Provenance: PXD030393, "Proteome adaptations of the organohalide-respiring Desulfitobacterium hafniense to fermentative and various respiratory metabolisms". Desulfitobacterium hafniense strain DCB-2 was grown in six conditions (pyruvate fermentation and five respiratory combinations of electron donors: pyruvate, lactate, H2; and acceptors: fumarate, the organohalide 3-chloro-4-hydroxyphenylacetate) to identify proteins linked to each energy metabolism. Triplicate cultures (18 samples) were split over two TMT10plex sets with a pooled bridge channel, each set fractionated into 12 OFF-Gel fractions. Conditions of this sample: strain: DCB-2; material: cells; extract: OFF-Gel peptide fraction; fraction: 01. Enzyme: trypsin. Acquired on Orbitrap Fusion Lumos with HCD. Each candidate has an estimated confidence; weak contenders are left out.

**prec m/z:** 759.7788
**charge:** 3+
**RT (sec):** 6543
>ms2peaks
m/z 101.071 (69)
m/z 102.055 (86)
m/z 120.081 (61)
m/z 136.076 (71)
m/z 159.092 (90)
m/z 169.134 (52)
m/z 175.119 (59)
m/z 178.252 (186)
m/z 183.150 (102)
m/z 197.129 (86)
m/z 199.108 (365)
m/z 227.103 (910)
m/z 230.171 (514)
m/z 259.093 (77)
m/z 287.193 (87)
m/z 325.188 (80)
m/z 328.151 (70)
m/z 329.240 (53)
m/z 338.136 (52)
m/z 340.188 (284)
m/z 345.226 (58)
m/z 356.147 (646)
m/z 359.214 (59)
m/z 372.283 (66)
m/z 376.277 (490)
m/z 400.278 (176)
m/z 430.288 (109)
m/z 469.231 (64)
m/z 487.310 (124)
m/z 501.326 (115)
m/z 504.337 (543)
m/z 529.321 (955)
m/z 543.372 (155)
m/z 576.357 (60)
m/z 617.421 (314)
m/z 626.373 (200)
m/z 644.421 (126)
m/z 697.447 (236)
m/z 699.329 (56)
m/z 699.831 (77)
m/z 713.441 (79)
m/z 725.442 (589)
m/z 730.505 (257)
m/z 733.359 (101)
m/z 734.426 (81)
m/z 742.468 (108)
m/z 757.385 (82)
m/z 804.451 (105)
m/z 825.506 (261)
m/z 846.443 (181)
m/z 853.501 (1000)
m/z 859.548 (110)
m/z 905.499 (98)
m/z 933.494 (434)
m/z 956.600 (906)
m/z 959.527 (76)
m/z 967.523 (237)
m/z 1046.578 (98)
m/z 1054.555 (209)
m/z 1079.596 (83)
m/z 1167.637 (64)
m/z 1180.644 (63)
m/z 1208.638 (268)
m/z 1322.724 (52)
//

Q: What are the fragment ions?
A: {"y1+": 376.277, "y2+": 504.337, "y3+": 617.421, "y4+": 730.505, "y5+": 859.548, "y6+": 956.600, "b1+": 287.193, "b2+": 400.278, "b3+": 529.321, "b4+": 626.373, "b5+": 725.442, "b6+": 853.501, "b8+": 1079.596, "b9+": 1208.638, "y2-NH3+": 487.310, "a2+": 372.283, "a3+": 501.326, "a5+": 697.447, "a6+": 825.506, "a9+": 1180.644, "int. PV-CO": 169.134, "int. PV": 197.129, "int. EP-CO": 199.108, "int. EP": 227.103, "int. EE": 259.093, "int. PVQ": 325.188, "int. PEE-H2O": 338.136, "int. LEP": 340.188, "int. PEE": 356.147, "int. PEEI": 469.231, "Q immonium": 101.071, "E immonium": 102.055, "whole tag": 230.171}

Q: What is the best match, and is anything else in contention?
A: [TMT6plex]-GLEPVQPEEIPELIQK[TMT6plex] [99%]

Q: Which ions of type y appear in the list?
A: y1, y2, y3, y4, y5 and y6.

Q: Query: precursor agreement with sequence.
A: m/z (calc) = 759.7751; error = +4.9 ppm.

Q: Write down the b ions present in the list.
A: b1, b2, b3, b4, b5, b6, b8 and b9.